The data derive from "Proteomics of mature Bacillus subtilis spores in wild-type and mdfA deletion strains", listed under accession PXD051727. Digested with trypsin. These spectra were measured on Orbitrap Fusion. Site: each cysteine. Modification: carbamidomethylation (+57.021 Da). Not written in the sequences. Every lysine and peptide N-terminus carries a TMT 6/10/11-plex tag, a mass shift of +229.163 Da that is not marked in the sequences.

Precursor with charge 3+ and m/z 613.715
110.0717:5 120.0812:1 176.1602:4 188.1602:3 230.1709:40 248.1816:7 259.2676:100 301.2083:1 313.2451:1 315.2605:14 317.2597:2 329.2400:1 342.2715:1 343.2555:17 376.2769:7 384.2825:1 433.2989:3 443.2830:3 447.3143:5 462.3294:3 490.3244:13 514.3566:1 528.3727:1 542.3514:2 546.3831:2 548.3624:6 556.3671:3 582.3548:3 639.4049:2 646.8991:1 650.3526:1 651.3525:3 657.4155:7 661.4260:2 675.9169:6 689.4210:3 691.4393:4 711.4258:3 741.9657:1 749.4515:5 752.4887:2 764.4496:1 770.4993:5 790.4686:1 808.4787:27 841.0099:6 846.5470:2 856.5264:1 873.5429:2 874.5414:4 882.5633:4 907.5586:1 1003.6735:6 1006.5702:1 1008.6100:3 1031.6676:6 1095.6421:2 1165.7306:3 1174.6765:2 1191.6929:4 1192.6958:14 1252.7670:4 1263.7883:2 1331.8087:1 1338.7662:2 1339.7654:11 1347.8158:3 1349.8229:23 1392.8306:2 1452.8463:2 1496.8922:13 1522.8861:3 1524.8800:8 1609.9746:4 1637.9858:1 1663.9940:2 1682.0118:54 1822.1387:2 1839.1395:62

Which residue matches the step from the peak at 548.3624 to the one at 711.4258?
The peaks are 163.0634 apart, matching tyrosine (Y) with residue mass 163.0633.

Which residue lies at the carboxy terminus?
K, lysine.

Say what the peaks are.
y1 at 376.2769, y2 at 447.3143, y3 at 548.3624, y4 at 711.4258, y5 at 808.4787, y6 at 1165.7306, y7 at 1252.7670, y8 at 1349.8229, y9 at 1496.8922, b1 at 343.2555, b2 at 490.3244, b5 at 1031.6676, b8 at 1392.8306, y5-H2O at 790.4686, y8-H2O at 1331.8087, a1 at 315.2605, a2 at 462.3294, a5 at 1003.6735, p at 1839.1395, internal PSK at 542.3514, internal PSKP at 639.4049, internal FPSK at 689.4210, imm F at 120.0812, cleaved tag at 230.1709

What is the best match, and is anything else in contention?
IFPSKPYTAK
Match probability: 99%

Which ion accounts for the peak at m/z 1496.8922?
You are looking at y9 at m/z 1496.8922, which corresponds to the last 9 residues (FPSKPYTAK), charge 1+.